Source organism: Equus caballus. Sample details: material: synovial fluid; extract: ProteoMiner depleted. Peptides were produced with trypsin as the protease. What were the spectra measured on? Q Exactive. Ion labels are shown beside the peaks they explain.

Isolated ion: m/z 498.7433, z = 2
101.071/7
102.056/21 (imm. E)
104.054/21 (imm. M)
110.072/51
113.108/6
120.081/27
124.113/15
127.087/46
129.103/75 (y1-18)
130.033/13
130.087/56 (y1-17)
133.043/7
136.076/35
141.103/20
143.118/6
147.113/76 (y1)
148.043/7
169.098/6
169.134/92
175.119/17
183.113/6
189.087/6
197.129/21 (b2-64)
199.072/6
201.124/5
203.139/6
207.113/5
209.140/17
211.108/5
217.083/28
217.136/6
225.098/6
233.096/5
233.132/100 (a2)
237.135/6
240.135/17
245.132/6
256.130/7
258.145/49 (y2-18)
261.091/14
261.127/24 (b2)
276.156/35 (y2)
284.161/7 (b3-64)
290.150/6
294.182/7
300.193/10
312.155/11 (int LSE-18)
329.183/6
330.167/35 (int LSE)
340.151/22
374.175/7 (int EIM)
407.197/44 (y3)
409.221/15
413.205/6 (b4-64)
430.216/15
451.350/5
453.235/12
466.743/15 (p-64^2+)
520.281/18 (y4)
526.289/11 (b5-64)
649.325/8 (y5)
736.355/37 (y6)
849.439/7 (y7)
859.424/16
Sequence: M(+15.99)LSEIMEK, 99%
PTMs: oxidation on M1 | Chemical formula: C41H73N9O15S2 | Monoisotopic mass: 995.4668 Da | Matched intensity: 52% | Cleavages seen: 7 of 7 | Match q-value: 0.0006 | Precursor neutral mass: 995.472 Da | Stretches of unproven order: none